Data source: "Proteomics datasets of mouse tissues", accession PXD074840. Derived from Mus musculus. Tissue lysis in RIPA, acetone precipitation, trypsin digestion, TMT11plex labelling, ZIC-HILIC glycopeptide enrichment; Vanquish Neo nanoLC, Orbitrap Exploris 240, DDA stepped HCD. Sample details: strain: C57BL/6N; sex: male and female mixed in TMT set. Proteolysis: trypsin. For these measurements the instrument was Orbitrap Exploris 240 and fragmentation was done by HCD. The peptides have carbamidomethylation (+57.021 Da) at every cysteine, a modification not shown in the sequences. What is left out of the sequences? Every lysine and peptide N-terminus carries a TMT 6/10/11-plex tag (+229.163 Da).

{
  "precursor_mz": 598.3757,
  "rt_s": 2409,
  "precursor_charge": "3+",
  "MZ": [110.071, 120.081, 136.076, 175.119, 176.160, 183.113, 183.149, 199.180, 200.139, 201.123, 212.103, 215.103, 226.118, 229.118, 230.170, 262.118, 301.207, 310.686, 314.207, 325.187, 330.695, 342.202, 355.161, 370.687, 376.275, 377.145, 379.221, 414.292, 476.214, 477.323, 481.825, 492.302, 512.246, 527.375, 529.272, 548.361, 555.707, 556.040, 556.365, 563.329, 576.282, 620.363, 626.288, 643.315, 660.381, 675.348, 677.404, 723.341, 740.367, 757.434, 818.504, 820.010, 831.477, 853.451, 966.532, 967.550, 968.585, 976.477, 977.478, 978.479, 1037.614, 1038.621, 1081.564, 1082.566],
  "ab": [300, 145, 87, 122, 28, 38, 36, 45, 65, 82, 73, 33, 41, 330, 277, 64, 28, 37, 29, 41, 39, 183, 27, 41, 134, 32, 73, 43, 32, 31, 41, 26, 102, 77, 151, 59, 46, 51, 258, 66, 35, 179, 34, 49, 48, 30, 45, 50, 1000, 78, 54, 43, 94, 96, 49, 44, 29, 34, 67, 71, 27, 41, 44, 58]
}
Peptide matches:
1. YVLKPATEGK: 90%
Modifications: only the fixed ones | Theoretical neutral mass: 1792.1067 Da | Matched intensity: 12% | Backbone bonds with an ion: 3 of 9 | Protein: ATPase family AAA domain-containing protein 3A (Atad3a, Q925I1) | Residues: 491-500 | Species: Mus musculus | Stretches of unproven order: Y1-V2, L3-K4, P5-G9
Peak labels:
y1: 376.275
y6: 831.477
b2: 492.302
b4++: 481.825
immonium Y: 136.076
whole tag: 230.170